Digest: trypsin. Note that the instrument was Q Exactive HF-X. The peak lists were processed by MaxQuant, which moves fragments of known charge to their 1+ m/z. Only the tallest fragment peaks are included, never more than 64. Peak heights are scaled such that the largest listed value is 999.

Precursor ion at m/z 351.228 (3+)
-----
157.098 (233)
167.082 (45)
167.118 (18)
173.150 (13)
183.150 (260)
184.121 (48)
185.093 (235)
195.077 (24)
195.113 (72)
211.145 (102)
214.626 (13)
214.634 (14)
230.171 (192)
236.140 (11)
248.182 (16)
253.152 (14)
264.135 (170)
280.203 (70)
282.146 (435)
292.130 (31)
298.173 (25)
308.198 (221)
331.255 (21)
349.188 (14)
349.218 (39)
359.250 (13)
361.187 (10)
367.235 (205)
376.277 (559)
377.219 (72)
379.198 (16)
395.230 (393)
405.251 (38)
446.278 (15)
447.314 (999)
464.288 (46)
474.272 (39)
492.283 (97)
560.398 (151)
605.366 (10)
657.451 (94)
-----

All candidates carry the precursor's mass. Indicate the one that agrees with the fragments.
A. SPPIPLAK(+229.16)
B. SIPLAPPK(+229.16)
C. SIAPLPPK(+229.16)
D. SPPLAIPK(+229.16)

Answer: A
For the b and y ions, the match counts are 9 for A, 2 for B, 1 for C and 5 for D.

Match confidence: very high, 99%
Interpreted peaks:
- 157.098: a2
- 167.082: b2-H2O
- 167.118: int. PP-CO
- 183.150: int. PI-CO
- 185.093: b2
- 195.113: int. PP
- 211.145: int. PI
- 230.171: cleaved tag
- 264.135: b3-H2O
- 282.146: b3
- 308.198: int. PPI
- 359.250: y1-NH3
- 367.235: a4
- 376.277: y1
- 377.219: b4-H2O
- 395.230: b4
- 405.251: int. PPIP
- 447.314: y2
- 464.288: a5
- 474.272: b5-H2O
- 492.283: b5
- 560.398: y3
- 605.366: b6
- 657.451: y4